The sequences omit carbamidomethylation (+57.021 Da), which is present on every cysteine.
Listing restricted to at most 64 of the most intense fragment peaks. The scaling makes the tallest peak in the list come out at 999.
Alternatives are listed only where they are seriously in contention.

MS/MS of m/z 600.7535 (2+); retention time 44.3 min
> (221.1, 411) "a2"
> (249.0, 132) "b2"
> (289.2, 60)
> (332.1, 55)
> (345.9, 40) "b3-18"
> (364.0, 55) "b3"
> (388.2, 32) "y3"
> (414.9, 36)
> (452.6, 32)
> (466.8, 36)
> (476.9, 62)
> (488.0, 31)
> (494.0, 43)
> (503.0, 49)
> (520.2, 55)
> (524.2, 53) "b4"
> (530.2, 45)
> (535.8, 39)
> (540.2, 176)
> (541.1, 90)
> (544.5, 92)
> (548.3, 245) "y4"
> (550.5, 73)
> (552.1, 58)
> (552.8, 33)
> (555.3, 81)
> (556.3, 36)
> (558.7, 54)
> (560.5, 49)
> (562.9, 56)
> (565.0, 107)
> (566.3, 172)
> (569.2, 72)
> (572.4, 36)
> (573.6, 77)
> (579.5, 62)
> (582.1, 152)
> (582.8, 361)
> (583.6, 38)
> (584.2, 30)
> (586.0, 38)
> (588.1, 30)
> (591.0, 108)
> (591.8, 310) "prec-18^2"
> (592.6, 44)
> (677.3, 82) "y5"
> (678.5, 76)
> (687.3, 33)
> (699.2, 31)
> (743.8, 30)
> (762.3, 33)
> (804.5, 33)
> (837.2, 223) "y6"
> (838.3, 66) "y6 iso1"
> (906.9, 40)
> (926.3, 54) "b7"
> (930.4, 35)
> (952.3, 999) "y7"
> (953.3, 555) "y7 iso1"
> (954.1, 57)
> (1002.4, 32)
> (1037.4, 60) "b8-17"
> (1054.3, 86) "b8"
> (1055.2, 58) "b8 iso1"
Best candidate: TFDCECIQK
Confidence: 99%
Elemental formula: C49H77N13O18S2 | Mass error: -2.2 ppm | Matched intensity: 53% | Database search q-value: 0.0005 | Order not fixed by the main ion series: T1-F2

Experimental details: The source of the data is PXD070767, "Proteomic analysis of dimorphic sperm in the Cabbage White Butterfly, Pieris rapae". The sample was sourced from Pieris rapae rapae. The study characterizes the sperm proteome of the Cabbage White butterfly, comparing fertilizing eupyrene sperm with anucleate apyrene sperm. Sperm morphs were separated by panning from wild-caught adult males, pooled three males per biological replicate (six per morph), and analyzed label-free with technical replicates. Recorded for this sample: health: wild-caught adult male. The digesting enzyme was trypsin. Fragmentation was carried out by CID, with Orbitrap Fusion Lumos as the instrument. Fragments were measured at unit resolution, so match them within 0.5 m/z.